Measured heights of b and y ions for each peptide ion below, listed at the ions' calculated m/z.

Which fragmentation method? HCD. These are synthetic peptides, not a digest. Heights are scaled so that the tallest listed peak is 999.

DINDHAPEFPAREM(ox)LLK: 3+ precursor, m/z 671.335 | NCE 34
147.113	999	y1+
229.118	340	b2+
260.197	340	y2+
343.161	106	b3+
373.281	64	y3+
458.188	128	b4+
487.279	213	y8++
560.813	255	y9++
595.247	553	b5+
666.284	850	b6+
673.860	595	y11++
709.379	319	y12++
746.844	149	b13++
763.337	64	b7+
777.909	149	y13++
820.362	446	b14++
835.422	85	y14++
876.497	42	y7+
876.904	149	b15++
892.380	383	b8+
933.446	42	b16++
973.550	234	y8+
1039.448	149	b9+
1120.618	64	y9+
1249.661	42	y10+
1346.714	234	y11+

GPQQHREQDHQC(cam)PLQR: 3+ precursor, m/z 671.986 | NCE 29
175.119	440	y1+
469.735	460	y7++
513.314	500	y4+
538.747	999	b9++
607.276	460	b10++
671.306	669	b11++
673.345	659	y5+
733.849	559	y11++
751.321	270	b12++
801.404	659	y6+
802.379	969	y12++
866.408	759	y13++
930.438	400	y14++
938.463	559	y7+
1076.487	450	b9+

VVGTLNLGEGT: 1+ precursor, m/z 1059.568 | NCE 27
177.087	30	y2+
199.144	70	b2+
256.166	40	b3+
306.130	50	y3+
357.213	240	b4+
363.151	150	y4+
470.297	250	b5+
476.235	280	y5+
584.340	629	b6+
590.278	559	y6+
697.424	999	b7+
703.362	160	y7+
754.446	170	b8+
804.410	40	y8+
861.431	210	y9+
883.488	280	b9+
940.510	110	b10+
960.500	40	y10+

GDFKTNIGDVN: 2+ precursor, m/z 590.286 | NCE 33
133.061	999	y1+
173.056	100	b2+
232.129	230	y2+
320.124	30	b3+
388.701	60	b7++
404.178	30	y4+
417.211	10	b8++
448.219	50	b4+
474.725	20	b9++
517.262	20	y5+
549.267	70	b5+
663.310	150	b6+
776.394	240	b7+
833.415	30	b8+
860.447	20	y8+
948.442	380	b9+
1047.510	50	b10+

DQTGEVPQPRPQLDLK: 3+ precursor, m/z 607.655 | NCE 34
147.113	300	y1+
244.093	589	b2+
260.197	669	y2+
345.140	90	b3+
375.224	50	y3+
483.790	50	y8++
488.308	20	y4+
531.205	10	b5+
547.819	30	y9++
596.346	999	y10++
645.880	270	y11++
710.401	40	y12++
713.419	50	y6+
738.912	260	y13++
789.436	300	y14++
869.520	10	y7+
966.573	250	y8+
1094.632	50	y9+
1191.684	490	y10+
1290.753	20	y11+

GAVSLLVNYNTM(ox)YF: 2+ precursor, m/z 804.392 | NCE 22
166.086	280	y1+
228.134	150	b3+
315.166	210	b4+
329.150	989	y2+
428.250	490	b5+
476.185	230	y3+
541.334	859	b6+
577.233	150	y4+
640.403	809	b7+
691.276	120	y5+
754.446	140	b8+
854.339	260	y6+
917.509	200	b9+
968.382	999	y7+
1067.450	430	y8+
1132.600	110	b11+
1180.534	300	y9+
1279.635	320	b12+
1293.618	100	y10+